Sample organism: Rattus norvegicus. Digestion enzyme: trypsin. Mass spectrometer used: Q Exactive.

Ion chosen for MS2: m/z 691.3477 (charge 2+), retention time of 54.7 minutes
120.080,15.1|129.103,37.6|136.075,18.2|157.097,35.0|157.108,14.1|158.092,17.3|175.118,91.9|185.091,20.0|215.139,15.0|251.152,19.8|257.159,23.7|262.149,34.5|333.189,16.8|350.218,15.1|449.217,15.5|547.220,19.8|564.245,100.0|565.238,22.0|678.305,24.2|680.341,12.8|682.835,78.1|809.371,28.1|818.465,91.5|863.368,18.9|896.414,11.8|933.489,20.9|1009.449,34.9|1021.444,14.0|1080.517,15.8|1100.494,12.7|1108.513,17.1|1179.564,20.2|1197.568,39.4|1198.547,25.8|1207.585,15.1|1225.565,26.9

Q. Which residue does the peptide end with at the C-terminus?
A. It is arginine (R).

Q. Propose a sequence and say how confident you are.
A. RYEDGMTVGVVR
Est. probability: 99%
Competing matches: none found

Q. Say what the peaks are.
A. 175.118: y1, 818.465: y8, 933.489: y9, 449.217: b3, 564.245: b4, 1009.449: b9, 1108.513: b10, 1207.585: b11, 157.108: y1-H2O, 158.092: y1-NH3, 257.159: y2-NH3, 547.220: b4-NH3, 1080.517: a10, 682.835: prec-NH3++, 129.103: int. VG-CO, 157.097: int. VG, 136.075: immonium Y

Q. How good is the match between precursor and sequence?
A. m/z (calc) = 691.3483; error = -0.8 ppm.

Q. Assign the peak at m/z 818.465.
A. m/z 818.465 is due to y8, that is, the last 8 residues (GMTVGVVR), charge 1+.

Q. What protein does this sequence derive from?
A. Fibulin-1 (Fbln1, D3ZQ25), residues 652 to 663.

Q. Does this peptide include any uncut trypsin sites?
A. Missed sites: 1, after R1.